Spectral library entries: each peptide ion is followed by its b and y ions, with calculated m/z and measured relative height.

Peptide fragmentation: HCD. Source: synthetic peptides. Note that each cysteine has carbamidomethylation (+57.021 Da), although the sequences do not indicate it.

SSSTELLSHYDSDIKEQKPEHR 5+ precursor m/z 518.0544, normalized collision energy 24
175.071 = 74 <b_2>
175.119 = 8 <y_1>
269.640 = 9 <y_4++>
312.178 = 9 <y_2>
351.193 = 9 <y_8+++>
388.888 = 97 <y_9+++>
456.241 = 14 <y_11+++>
462.238 = 8 <y_7++>
526.286 = 20 <y_8++>
538.273 = 22 <y_4>
548.937 = 11 <y_13+++>
582.828 = 14 <y_9++>
594.624 = 11 <y_14+++>
623.634 = 48 <y_15+++>
640.341 = 5 <y_10++>
661.329 = 51 <y_16+++>
683.857 = 5 <y_11++>
699.024 = 89 <y_17+++>
741.371 = 9 <y_12++>
742.038 = 100 <y_18+++>
775.721 = 34 <y_19+++>
822.902 = 14 <y_13++>
891.432 = 6 <y_14++>
934.948 = 9 <y_15++>

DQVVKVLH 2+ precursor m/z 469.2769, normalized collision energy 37
156.077 = 100 <y_1>
244.093 = 88 <b_2>
248.666 = 1 <y_4++>
269.161 = 42 <y_2>
298.200 = 3 <y_5++>
343.161 = 20 <b_3>
347.734 = 3 <y_6++>
368.229 = 18 <y_3>
442.230 = 5 <b_4>
496.324 = 18 <y_4>
595.393 = 17 <y_5>
669.393 = 4 <b_6>
694.461 = 8 <y_6>

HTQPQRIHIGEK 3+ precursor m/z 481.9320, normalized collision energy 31
147.113 = 74 <y_1>
239.114 = 71 <b_2>
333.177 = 35 <y_3>
367.172 = 13 <b_3>
374.696 = 13 <b_6++>
446.261 = 26 <y_4>
499.768 = 58 <b_8++>
539.312 = 55 <y_9++>
556.310 = 19 <b_9++>
583.320 = 10 <y_5>
584.820 = 26 <b_10++>
603.341 = 29 <y_10++>
649.342 = 61 <b_11++>
653.865 = 100 <y_11++>
696.404 = 6 <y_6>
861.469 = 16 <b_7>
1077.616 = 23 <y_9>

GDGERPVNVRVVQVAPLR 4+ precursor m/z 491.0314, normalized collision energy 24
173.056 = 11 <b_2>
175.119 = 3 <y_1>
193.132 = 7 <y_3++>
228.650 = 5 <y_4++>
288.203 = 2 <y_2>
356.175 = 1 <b_7++>
385.256 = 91 <y_3>
456.293 = 19 <y_4>
469.588 = 13 <b_13+++>
519.333 = 3 <y_9++>
526.290 = 2 <b_15+++>
535.002 = 5 <y_14+++>
555.361 = 11 <y_5>
568.867 = 3 <y_10++>
578.016 = 5 <y_15+++>
597.023 = 100 <y_16+++>
625.888 = 8 <y_11++>
635.366 = 1 <y_17+++>
639.849 = 14 <b_12++>
703.879 = 55 <b_13++>
753.413 = 50 <b_14++>
788.931 = 3 <b_15++>

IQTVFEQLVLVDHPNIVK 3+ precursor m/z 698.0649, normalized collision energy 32
147.113 = 23 <y_1>
242.150 = 100 <b_2>
246.181 = 14 <y_2>
343.198 = 24 <b_3>
354.214 = 5 <y_6++>
359.265 = 2 <y_3>
411.727 = 2 <y_7++>
442.266 = 8 <b_4>
461.261 = 6 <y_8++>
473.308 = 5 <y_4>
517.803 = 8 <y_9++>
567.338 = 7 <y_10++>
570.361 = 57 <y_5>
623.880 = 5 <y_11++>
687.909 = 10 <y_12++>
707.420 = 44 <y_6>
718.377 = 14 <b_6>
752.430 = 16 <y_13++>
822.447 = 45 <y_7>
825.964 = 30 <y_14++>
846.436 = 3 <b_7>
867.465 = 2 <b_15++>
875.499 = 10 <y_15++>
921.515 = 42 <y_8>
926.022 = 23 <y_16++>
959.520 = 4 <b_8>
973.541 = 2 <b_17++>
990.052 = 2 <y_17++>
1034.599 = 83 <y_9>
1133.668 = 51 <y_10>
1246.752 = 24 <y_11>
1374.810 = 9 <y_12>
1503.853 = 7 <y_13>
1650.921 = 4 <y_14>

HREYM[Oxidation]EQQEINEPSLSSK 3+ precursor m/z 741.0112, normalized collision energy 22
147.113 = 1 <y_1>
234.145 = 4 <y_2>
294.167 = 4 <b_2>
321.177 = 8 <y_3>
367.158 = 2 <b_5++>
431.219 = 2 <y_8++>
431.679 = 3 <b_6++>
434.261 = 2 <y_4>
487.761 = 4 <y_9++>
495.709 = 27 <b_7++>
521.293 = 2 <y_5>
552.283 = 2 <y_10++>
559.738 = 40 <b_8++>
586.273 = 3 <b_4>
618.346 = 44 <y_6>
624.259 = 100 <b_9++>
680.341 = 3 <y_12++>
680.801 = 57 <b_10++>
733.309 = 2 <b_5>
737.823 = 23 <b_11++>
747.388 = 16 <y_7>
802.344 = 50 <b_12++>
818.380 = 2 <y_14++>
861.431 = 58 <y_8>
894.386 = 2 <b_14++>
950.928 = 7 <b_15++>
974.515 = 29 <y_9>
990.410 = 8 <b_7>
994.444 = 6 <b_16++>
1037.960 = 2 <b_17++>
1042.484 = 3 <y_17++>
1103.558 = 23 <y_10>
1118.468 = 2 <b_8>
1231.616 = 8 <y_11>
1247.511 = 4 <b_9>
1360.595 = 3 <b_10>

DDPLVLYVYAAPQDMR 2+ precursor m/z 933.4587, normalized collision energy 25
175.119 = 7 <y_1>
306.159 = 9 <y_2>
328.114 = 16 <b_3>
441.198 = 36 <b_4>
540.266 = 74 <b_5>
646.298 = 100 <y_5>
653.350 = 58 <b_6>
717.335 = 83 <y_6>
788.372 = 45 <y_7>
816.414 = 43 <b_7>
818.432 = 14 <y_14++>
915.482 = 78 <b_8>
951.435 = 98 <y_8>
1050.504 = 66 <y_9>
1078.546 = 21 <b_9>
1149.583 = 30 <b_10>
1213.567 = 96 <y_10>
1326.651 = 83 <y_11>
1425.719 = 18 <y_12>

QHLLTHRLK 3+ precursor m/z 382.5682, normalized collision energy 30
147.113 = 23 <y_1>
260.197 = 5 <y_2>
266.125 = 5 <b_2>
277.182 = 52 <y_4++>
327.706 = 52 <y_5++>
379.209 = 5 <b_3>
384.248 = 34 <y_6++>
416.298 = 41 <y_3>
440.790 = 50 <y_7++>
492.293 = 9 <b_4>
500.296 = 28 <b_8++>
509.319 = 14 <y_8++>
553.357 = 100 <y_4>
654.405 = 84 <y_5>
767.489 = 22 <y_6>

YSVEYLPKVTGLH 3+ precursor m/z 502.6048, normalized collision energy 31
156.077 = 53 <y_1>
251.103 = 27 <b_2>
326.182 = 3 <y_3>
327.700 = 3 <y_6++>
376.227 = 33 <y_7++>
427.230 = 10 <y_4>
432.769 = 12 <y_8++>
479.214 = 17 <b_4>
514.300 = 41 <y_9++>
526.298 = 15 <y_5>
578.822 = 36 <y_10++>
628.356 = 45 <y_11++>
654.393 = 10 <y_6>
671.872 = 85 <y_12++>
751.446 = 100 <y_7>
864.530 = 16 <y_8>
1027.594 = 12 <y_9>
1156.636 = 7 <y_10>

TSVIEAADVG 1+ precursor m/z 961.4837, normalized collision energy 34
175.108 = 5 <y_2>
189.087 = 23 <b_2>
288.155 = 100 <b_3>
290.135 = 2 <y_3>
401.239 = 36 <b_4>
530.282 = 15 <b_5>
601.319 = 11 <b_6>
672.356 = 5 <b_7>
787.383 = 5 <b_8>

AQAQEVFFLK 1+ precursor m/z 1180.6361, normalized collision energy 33
147.113 = 14 <y_1>
200.103 = 100 <b_2>
260.197 = 28 <y_2>
271.140 = 34 <b_3>
399.199 = 21 <b_4>
407.265 = 43 <y_3>
528.241 = 70 <b_5>
554.334 = 94 <y_4>
627.310 = 48 <b_6>
653.402 = 45 <y_5>
774.378 = 28 <b_7>
782.445 = 20 <y_6>
921.446 = 12 <b_8>
981.540 = 12 <y_8>